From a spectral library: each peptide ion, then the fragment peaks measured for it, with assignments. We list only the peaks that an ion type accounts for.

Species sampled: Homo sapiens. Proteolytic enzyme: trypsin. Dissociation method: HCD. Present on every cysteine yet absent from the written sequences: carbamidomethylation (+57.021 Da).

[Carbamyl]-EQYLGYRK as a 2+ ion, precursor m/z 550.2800
112.09: 3 "Imm-R-NH3", 129.10: 22 "y1-H2O", 130.09: 16 "y1-NH3", 136.08: 47 "Imm-Y", 145.06: 26 "a1", 147.11: 26 "y1", 173.06: 51 "b1", 264.13: 3 "int QY-CO",
273.12: 8 "a2", 283.10: 4 "b2-H2O", 284.09: 12 "b2-NH3", 286.19: 2 "y2-NH3", 292.13: 6 "int QY", 301.11: 61 "b2", 303.21: 10 "y2", 377.19: 3 "int GYR",
447.15: 3 "b3-NH3", 464.18: 20 "b3", 466.28: 11 "y3", 506.28: 6 "y4-NH3", 523.30: 100 "y4", 619.36: 7 "y5-NH3", 636.38: 72 "y5", 782.42: 10 "y6-NH3",
799.45: 76 "y6", 910.48: 13 "y7-NH3", 927.51: 25 "y7"
Confidence in the match: 99%

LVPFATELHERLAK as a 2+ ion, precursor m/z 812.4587
120.08: 22 "Imm-F", 129.10: 13 "y1-H2O", 130.09: 14 "y1-NH3", 147.11: 26 "y1", 185.16: 50 "a2", 201.12: 13 "y2-NH3", 213.16: 19 "b2", 316.17: 20 "int PFA",
415.23: 5 "int VPFA", 487.34: 10 "y4", 546.25: 5 "int PFATE", 659.34: 5 "int PFATEL", 706.39: 100 "y12++", 753.44: 22 "y6", 995.56: 14 "y8", 1096.61: 26 "y9",
1167.65: 34 "y10"
Confidence in the match: 99%

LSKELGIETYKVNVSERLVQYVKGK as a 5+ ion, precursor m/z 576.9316
129.10: 100 "y1-H2O", 130.09: 9 "y1-NH3", 136.08: 28 "Imm-Y", 147.11: 12 "y1", 173.13: 8 "a2", 186.12: 20 "y2-H2O", 187.11: 25 "y2-NH3", 201.12: 9 "b2",
204.14: 30 "y2", 300.16: 6 "int ELG", 314.22: 10 "y3-H2O", 332.23: 15 "y3", 345.18: 4 "int SKE", 428.25: 7 "int KELG", 431.30: 6 "y4", 440.25: 5 "b4-H2O",
458.26: 9 "b4", 571.34: 5 "b5", 594.37: 10 "y5", 600.37: 5 "a6", 610.36: 18 "y10++", 628.37: 25 "b6", 637.37: 5 "y16+++", 653.88: 12 "y11++",
671.04: 8 "y17+++", 687.39: 4 "b18+++", 703.41: 5 "y12++", 714.06: 9 "y18+++", 741.45: 5 "b7", 760.44: 14 "y13++", 770.77: 6 "y20+++", 809.97: 9 "y14++",
810.47: 14 "y14++ isotope"
Confidence in the match: 99%